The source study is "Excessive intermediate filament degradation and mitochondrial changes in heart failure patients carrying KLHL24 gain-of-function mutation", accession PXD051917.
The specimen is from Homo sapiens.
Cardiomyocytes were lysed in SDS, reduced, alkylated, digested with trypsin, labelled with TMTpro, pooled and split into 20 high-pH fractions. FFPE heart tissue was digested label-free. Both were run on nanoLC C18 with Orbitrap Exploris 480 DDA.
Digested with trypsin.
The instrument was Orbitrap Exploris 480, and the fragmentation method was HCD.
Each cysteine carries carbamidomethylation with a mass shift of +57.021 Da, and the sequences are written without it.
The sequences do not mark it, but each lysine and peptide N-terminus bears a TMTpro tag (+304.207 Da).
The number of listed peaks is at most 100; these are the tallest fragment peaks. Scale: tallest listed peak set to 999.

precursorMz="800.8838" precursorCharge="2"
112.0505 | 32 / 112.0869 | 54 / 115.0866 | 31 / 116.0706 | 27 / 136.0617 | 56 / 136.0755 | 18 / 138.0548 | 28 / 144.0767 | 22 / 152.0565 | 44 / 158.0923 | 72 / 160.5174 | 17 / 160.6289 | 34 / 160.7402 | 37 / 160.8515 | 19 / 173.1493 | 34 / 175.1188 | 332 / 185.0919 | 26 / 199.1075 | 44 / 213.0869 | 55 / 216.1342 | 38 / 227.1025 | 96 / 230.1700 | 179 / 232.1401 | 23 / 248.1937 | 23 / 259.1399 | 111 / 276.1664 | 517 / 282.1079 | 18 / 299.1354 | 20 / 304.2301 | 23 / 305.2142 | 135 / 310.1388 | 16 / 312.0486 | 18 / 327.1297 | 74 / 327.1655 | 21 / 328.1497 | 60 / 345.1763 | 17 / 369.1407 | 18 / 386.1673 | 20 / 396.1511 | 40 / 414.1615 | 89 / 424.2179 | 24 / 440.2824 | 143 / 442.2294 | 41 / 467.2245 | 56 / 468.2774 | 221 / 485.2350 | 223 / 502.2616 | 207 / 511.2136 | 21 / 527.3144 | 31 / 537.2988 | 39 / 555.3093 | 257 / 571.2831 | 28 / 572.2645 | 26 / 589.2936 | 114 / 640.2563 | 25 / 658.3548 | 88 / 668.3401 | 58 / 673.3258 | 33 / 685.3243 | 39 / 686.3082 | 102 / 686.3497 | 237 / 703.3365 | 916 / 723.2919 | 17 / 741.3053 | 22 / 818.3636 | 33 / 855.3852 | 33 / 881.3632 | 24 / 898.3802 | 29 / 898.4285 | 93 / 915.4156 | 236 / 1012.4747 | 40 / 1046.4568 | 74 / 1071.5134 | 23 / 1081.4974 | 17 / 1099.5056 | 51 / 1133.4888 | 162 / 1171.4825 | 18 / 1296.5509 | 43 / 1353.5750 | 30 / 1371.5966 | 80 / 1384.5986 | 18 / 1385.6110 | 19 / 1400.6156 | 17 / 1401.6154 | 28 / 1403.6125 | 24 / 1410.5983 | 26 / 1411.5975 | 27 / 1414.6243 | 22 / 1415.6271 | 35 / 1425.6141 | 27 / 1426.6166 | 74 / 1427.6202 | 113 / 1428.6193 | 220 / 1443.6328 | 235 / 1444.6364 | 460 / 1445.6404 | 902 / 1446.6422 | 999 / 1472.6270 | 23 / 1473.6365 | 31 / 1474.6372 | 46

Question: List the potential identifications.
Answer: YSMPDNSPETR (confidence 0.99)

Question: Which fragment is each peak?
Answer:
175.12  y1
276.17  y2
502.26  y4
589.29  y5
703.34  y6
818.36  y7
915.42  y8
1046.46  y9
1133.49  y10
468.28  b1
555.31  b2
686.35  b3
898.43  b5
1012.47  b6
1099.51  b7
158.09  y1-NH3
259.14  y2-NH3
485.24  y4-NH3
571.28  y5-H2O
572.26  y5-NH3
685.32  y6-H2O
686.31  y6-NH3
537.30  b2-H2O
668.34  b3-H2O
1081.50  b7-H2O
440.28  a1
527.31  a2
658.35  a3
1071.51  a7
185.09  SP internal
199.11  PE-CO internal
213.09  PD internal
227.10  PE internal
299.14  NSP internal
310.14  PET-H2O internal
327.13  PDN internal
328.15  PET internal
414.16  PDNS internal
511.21  PDNSP internal
640.26  PDNSPE internal
112.09  immonium R-NH3
136.08  immonium Y
305.21  whole tag

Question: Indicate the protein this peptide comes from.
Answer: Tensin-1 (TNS1, Q9HBL0), residues 1544 to 1554.

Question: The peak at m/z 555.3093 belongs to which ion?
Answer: The annotation at m/z 555.3093 is b2, which stands for the first 2 residues (YS), charge 1+.

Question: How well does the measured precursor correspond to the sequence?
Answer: Theory gives m/z 800.8835; the error is then +0.4 ppm.